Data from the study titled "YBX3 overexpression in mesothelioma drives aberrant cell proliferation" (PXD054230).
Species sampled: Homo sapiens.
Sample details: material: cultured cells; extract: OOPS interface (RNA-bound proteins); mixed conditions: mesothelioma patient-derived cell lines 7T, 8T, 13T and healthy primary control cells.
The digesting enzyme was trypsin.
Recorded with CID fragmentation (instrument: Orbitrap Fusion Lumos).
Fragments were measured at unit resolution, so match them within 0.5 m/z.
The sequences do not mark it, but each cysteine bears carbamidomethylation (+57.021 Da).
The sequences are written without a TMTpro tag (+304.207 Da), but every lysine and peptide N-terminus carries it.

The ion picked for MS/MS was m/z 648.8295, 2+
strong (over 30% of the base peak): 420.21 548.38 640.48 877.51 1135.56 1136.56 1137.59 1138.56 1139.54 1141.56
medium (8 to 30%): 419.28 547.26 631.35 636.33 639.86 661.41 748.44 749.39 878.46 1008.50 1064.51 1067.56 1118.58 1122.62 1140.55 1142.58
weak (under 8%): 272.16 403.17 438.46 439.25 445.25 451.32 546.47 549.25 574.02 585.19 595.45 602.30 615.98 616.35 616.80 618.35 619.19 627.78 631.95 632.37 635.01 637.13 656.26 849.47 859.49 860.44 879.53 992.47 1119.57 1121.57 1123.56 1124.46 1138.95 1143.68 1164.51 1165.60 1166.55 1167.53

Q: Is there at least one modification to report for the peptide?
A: No, there is none to report.

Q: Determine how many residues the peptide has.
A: Residue count: 8.

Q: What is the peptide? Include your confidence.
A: NEISEMNR - secure

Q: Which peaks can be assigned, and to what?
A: y3 at 420.21; y5 at 636.33; y6 at 749.39; y7 at 878.46; b1 at 419.28; b2 at 548.38; b3 at 661.41; b4 at 748.44; b5 at 877.51; b6 at 1008.50; b7 at 1122.62; y2-NH3 at 272.16; y3-NH3 at 403.17; y5-H2O at 618.35; b5-H2O at 859.49; a5 at 849.47; precursor-H2O++ at 639.86; y5 iso1 at 637.13; y7 iso1 at 879.53; b7 iso1 at 1123.56

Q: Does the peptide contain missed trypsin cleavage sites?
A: None were missed.

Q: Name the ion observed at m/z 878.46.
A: You are looking at y7 at m/z 878.46, which corresponds to the last 7 residues (EISEMNR), charge 1+.